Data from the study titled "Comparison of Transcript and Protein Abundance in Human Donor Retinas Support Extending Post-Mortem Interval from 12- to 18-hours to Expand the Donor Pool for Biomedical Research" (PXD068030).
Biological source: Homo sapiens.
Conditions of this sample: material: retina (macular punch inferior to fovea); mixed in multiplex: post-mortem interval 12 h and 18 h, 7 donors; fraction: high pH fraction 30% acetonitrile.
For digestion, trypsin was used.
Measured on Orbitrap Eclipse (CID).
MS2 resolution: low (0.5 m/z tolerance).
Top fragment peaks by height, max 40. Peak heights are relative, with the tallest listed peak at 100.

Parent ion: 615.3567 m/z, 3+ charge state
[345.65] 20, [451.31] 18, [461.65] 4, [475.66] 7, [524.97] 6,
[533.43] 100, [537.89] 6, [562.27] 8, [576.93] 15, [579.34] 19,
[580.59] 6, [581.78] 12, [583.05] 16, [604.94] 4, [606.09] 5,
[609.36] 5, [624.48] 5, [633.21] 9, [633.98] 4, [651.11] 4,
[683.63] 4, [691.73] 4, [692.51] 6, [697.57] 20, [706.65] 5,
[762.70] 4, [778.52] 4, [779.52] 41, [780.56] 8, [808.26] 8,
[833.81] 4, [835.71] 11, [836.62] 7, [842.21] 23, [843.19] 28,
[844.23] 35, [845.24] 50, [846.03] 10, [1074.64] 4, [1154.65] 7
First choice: [TMTpro]-RNDIFDSLQK[TMTpro]
Match confidence: confident, 99%
Modifications: a TMTpro tag on the N-terminus and a TMTpro tag on K10
Error: +1.8 ppm
Intensity explained: 50%
Bonds covered: 5 of 9
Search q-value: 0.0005
From protein: Exopolyphosphatase PRUNE1 (PRUNE1, Q86TP1)
Location: 211-220
Species: Homo sapiens
Fragment annotation: 451.31 = y1; 579.34 = y2; 779.52 = y4; 1154.65 = y7; 345.65 = b3++; 533.43 = b6++; 576.93 = b7++; 633.21 = b8++; 697.57 = b9++; 562.27 = y2-NH3; 624.48 = b8-H2O++; 609.36 = p-H2O+++; 780.56 = y4 13C